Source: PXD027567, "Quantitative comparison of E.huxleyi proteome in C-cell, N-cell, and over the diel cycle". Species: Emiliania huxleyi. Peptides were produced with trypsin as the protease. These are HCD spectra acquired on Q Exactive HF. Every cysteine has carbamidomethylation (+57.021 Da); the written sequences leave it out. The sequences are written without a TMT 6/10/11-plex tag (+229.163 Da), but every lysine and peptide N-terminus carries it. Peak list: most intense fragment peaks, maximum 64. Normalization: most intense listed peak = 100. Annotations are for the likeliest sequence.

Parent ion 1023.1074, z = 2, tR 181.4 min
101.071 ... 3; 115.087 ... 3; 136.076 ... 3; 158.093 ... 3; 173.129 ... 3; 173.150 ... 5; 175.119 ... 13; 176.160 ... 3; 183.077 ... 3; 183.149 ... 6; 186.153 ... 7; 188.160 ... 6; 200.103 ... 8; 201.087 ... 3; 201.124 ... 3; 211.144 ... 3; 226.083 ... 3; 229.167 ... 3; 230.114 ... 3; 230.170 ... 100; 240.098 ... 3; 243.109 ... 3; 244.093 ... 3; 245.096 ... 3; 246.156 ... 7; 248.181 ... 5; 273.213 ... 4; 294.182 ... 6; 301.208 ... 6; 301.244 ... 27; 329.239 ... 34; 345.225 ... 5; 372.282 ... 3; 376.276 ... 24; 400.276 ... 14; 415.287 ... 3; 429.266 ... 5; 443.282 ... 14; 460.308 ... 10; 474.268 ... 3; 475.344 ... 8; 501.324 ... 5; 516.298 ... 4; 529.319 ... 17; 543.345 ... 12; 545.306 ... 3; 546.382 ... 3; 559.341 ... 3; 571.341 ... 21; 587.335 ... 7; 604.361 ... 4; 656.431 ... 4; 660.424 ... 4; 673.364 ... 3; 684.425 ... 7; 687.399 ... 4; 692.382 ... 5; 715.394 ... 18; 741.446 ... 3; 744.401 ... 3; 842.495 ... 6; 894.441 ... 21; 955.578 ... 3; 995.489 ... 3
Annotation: 376.276 -> y1 +K, 475.344 -> y2 +V, 546.382 -> y3 +A, 660.424 -> y4 +N, 329.239 -> b1 +V, 443.282 -> b2 +N, 571.341 -> b3 +Q, 684.425 -> b4 +I, 741.446 -> b5 +G, 842.495 -> b6 +T, 955.578 -> b7 +I, 301.244 -> a1, 415.287 -> a2, 543.345 -> a3, 656.431 -> a4, 101.071 -> imm. Q, 230.170 -> cleaved tag
Suggested sequence: VNQIGTITESINAVK
Est. probability: 99%
Could also be: none
Calculated mass: 2044.1934 Da; Precursor mass error: +3.3 ppm; Share of listed intensity explained: 51%; Bond coverage: 11 of 14; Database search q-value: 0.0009; Protein match: phosphopyruvate hydratase (ENO1, R1ELY8); Residues: 380-394; Observed mass: 2044.200 Da